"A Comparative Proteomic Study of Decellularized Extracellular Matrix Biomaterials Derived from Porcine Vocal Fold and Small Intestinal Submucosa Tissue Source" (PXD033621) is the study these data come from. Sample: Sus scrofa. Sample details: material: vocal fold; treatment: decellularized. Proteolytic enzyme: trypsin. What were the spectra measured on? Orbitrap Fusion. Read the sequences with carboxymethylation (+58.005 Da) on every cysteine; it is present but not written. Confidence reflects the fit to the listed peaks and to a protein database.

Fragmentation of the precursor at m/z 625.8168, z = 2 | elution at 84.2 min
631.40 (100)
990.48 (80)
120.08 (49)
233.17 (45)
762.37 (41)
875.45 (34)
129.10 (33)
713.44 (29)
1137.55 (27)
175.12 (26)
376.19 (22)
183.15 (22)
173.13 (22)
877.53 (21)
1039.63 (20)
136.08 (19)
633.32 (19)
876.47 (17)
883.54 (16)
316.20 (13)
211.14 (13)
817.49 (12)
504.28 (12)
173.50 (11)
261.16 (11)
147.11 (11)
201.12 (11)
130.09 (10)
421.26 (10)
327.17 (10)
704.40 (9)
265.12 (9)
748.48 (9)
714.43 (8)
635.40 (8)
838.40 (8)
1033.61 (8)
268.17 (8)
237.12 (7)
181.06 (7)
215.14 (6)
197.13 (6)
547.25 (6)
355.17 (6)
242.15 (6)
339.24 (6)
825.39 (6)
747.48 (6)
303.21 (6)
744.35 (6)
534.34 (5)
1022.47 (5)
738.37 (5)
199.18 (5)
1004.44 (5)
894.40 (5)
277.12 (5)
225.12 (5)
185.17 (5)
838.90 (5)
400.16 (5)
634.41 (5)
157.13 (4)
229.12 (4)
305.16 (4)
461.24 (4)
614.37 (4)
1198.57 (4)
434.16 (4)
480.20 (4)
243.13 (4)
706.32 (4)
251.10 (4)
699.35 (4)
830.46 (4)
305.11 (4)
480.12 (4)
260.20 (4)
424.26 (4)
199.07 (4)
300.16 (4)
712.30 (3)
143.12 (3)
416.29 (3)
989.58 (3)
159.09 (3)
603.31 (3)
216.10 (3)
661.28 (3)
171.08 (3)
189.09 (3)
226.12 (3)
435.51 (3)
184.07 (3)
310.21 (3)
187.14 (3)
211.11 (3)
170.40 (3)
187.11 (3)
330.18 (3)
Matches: {"IFDLEETLDR": "99%"}
Modified residues: none
Formula: C55H87N13O20
Calculated mass: 1249.6190 Da
Explained intensity: 34%
Cleavages seen: 7 of 9
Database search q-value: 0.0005
Precursor neutral mass: 1249.619 Da
Order not shown by the fragments: T7-D9
Peaks accounted for:
120.08: immonium F
175.12: y1
233.17: a2
261.16: b2
376.19: b3
504.28: y4
633.32: y5
744.35: y6-H2O
762.37: y6
875.45: y7
990.48: y8
1137.55: y9